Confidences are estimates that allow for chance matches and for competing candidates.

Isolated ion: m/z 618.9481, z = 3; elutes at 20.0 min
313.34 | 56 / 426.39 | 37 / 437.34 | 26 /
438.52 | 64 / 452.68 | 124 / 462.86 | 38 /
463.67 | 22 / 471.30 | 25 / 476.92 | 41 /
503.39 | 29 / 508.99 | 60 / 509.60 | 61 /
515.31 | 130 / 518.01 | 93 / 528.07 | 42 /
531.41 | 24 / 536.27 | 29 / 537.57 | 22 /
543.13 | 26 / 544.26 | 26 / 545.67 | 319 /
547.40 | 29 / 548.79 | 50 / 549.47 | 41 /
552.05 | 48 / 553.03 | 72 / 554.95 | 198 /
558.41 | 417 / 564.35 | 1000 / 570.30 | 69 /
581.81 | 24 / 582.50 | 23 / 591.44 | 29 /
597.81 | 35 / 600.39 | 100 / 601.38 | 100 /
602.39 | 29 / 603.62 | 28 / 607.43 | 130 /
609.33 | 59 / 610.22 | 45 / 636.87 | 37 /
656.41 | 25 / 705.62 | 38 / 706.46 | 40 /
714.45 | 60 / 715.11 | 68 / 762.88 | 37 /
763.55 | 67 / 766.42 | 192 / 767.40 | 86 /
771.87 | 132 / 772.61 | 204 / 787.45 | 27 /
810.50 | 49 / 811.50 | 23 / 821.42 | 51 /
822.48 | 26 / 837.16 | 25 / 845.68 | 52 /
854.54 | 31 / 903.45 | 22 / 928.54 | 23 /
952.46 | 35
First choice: FSRYPDHMKQHDFF - 0.99
Modifications: none
Matched intensity: 23%
Backbone bonds with an ion: 4 of 13
Protein match: Green fluorescent protein (GFP, P42212)
Specificity: one end was not made by the enzyme
Fragment assignments: 452.68 = b7 2+, 515.31 = b12 3+, 518.01 = b8 2+, 545.67 = y8 2+, 766.42 = b6, 767.40 = b6 isotope, 771.87 = b12 2+, 821.42 = y6, 822.48 = y6 isotope, 903.45 = b7, 952.46 = y7

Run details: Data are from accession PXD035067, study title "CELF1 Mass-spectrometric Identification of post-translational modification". Origin (species): Homo sapiens. Recorded for this sample: strain: MCF-10A; material: cells, GFP-CELF1 immunoprecipitate gel band; genotype: overexpression of GFP-tagged wild-type CELF1; extract: chymotrypsin digest. Proteins were proteolysed with chymotrypsin. Spectra were recorded on Orbitrap Fusion Lumos using CID fragmentation. Fragment m/z values are accurate only to about 0.5.